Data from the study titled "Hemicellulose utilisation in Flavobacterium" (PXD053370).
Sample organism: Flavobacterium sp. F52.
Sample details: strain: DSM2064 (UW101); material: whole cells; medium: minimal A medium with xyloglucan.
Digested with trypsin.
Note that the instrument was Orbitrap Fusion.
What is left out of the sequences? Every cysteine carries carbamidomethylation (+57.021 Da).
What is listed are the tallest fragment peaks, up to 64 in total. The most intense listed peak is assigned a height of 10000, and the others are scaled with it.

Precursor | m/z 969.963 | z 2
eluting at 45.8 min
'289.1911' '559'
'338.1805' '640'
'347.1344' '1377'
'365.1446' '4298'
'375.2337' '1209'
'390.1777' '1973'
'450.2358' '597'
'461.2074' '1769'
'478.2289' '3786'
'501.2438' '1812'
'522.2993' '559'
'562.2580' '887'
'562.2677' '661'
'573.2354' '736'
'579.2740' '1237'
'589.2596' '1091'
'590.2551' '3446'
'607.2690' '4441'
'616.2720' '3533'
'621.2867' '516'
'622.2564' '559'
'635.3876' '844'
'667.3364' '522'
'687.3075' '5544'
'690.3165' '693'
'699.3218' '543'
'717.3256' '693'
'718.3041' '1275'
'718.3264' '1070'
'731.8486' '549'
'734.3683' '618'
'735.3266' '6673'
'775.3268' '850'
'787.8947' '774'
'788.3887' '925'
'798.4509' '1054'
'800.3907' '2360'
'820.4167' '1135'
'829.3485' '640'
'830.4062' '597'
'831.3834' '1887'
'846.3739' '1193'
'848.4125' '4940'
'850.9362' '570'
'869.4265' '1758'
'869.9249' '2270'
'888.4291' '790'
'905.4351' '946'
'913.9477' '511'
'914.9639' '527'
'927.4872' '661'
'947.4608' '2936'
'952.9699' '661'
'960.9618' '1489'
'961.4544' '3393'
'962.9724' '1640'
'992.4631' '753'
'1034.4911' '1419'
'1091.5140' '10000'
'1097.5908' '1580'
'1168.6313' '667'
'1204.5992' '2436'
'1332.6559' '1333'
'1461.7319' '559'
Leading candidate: NSYLEQLGSFLADYYR [secure]
Bond coverage: 13 of 15 | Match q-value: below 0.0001 | Order not fixed by the main ion series: N1-S2, Y15-R16
Ion assignments: 338.1805 [y2]; 347.1344 [b3-18]; 365.1446 [b3]; 450.2358 [a4]; 478.2289 [b4]; 501.2438 [y3]; 579.2740 [a5]; 589.2596 [b5-18]; 607.2690 [b5]; 616.2720 [y4]; 687.3075 [y5]; 717.3256 [b6-18]; 718.3041 [b6-17]; 735.3266 [b6]; 787.8947 [y13(2+)]; 800.3907 [y6]; 820.4167 [a7]; 830.4062 [b7-18]; 831.3834 [b7-17]; 848.4125 [b7]; 869.4265 [y14(2+)]; 869.9249 [y14(2+) iso1]; 905.4351 [b8]; 947.4608 [y7]; 960.9618 [p-18(2+)]; 961.4544 [p-17(2+)]; 992.4631 [b9]; 1034.4911 [y8]; 1091.5140 [y9]; 1204.5992 [y10]; 1332.6559 [y11]